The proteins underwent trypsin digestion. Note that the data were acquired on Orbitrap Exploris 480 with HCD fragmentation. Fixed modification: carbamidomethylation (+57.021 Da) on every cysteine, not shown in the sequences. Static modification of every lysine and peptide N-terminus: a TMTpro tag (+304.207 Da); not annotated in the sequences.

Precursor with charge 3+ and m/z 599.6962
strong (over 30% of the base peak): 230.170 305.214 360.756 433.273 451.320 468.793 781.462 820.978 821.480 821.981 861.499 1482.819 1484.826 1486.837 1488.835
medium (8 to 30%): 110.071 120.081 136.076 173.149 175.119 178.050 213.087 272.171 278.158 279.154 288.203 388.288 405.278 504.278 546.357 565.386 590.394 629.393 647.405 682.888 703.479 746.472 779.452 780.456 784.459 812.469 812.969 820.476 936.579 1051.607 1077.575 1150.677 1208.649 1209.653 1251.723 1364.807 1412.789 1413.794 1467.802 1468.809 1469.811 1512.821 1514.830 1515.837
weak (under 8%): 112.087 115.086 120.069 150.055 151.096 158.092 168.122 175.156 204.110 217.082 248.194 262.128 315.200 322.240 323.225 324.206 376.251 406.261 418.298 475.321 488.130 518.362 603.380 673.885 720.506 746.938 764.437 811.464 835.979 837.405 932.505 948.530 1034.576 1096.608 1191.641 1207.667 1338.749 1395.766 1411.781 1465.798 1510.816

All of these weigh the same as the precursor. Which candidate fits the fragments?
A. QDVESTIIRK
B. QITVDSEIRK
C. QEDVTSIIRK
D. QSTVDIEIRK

B. b and y ions matched to peaks: 7 for A, 17 for B, 7 for C and 8 for D.

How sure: 99%
Matched peaks:
433.273	b1
468.793	y5++
451.320	y1
305.214	whole tag
360.756	y3++
861.499	b5
546.357	b2
1251.723	y8
647.405	b3
1364.807	y9
590.394	y2-NH3
936.579	y5
1051.607	y6
1077.575	b7
1150.677	y7
405.278	a1
746.472	b4
703.479	y3-NH3
629.393	b3-H2O
720.506	y3
518.362	a2
1034.576	y6-NH3
112.087	imm R-NH3
673.885	b9++
948.530	b6